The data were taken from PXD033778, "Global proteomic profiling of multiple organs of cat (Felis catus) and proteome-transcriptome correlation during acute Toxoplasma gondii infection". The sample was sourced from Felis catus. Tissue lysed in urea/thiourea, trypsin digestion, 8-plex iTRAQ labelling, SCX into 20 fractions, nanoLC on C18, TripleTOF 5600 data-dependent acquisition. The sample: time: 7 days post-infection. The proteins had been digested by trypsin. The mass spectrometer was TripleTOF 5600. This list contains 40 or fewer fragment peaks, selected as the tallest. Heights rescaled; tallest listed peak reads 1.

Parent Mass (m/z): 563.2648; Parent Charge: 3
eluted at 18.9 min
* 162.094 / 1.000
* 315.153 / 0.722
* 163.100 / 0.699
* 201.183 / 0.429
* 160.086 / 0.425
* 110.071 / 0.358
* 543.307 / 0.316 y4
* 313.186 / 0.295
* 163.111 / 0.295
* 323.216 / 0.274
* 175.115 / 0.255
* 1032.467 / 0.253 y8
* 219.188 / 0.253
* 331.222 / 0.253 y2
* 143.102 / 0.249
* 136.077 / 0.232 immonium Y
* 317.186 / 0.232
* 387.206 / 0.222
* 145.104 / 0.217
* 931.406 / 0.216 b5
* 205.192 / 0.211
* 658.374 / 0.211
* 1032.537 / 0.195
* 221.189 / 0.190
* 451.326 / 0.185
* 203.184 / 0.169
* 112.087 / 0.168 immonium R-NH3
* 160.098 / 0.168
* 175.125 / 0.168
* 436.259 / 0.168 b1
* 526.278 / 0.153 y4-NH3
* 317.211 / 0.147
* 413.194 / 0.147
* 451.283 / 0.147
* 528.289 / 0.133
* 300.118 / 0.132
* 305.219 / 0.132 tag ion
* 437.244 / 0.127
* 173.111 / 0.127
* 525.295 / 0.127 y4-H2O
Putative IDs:
* (itraq8)-MYGC(cam)DVDPDRR	secure
Modified residues: an iTRAQ 8-plex tag on the N-terminus and carbamidomethylation on C4
Precursor mass error: -2.1 ppm
Matched intensity: 19%
Bond coverage: 5 of 10